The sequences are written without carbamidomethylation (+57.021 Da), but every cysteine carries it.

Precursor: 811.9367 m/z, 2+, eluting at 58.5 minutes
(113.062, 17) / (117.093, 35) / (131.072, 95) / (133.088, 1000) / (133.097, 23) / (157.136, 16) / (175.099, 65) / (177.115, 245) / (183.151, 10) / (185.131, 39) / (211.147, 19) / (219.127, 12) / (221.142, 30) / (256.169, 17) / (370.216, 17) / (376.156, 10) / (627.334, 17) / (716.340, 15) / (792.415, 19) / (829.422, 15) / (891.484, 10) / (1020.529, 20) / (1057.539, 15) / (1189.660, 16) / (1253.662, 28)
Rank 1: IAANPVDILSYATM(ox)K
Posterior probability: 90%
Other candidates: none found
Modifications: oxidation on M14
Elemental formula: C72H119N17O23S
Calculated mass: 1621.8385 Da
Error: +12.5 ppm
Matched intensity: 11%
Bonds covered: 6 of 14
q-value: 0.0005
From protein: L-lactate dehydrogenase (ldh, A0A2X0QQL6)
Protein positions: 122-136
Order taken from the database: I1-A2, P5-V6, D7-I8, S10-K15
Fragment assignments:
157.136  a2
185.131  b2
256.169  b3
370.216  b4
627.334  y11^2
716.340  y6
829.422  y7
1057.539  y9
1189.660  y11-64
1253.662  y11

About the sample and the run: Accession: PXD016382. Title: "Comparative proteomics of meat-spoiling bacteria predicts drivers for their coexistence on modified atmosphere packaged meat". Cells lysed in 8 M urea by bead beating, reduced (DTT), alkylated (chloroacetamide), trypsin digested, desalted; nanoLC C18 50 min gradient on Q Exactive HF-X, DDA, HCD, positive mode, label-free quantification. The sample: material: bacterial cells; medium: meat simulation medium; time: exponential growth phase. Proteolysis: trypsin. MS2 spectra: HCD, acquired on Q Exactive HF-X.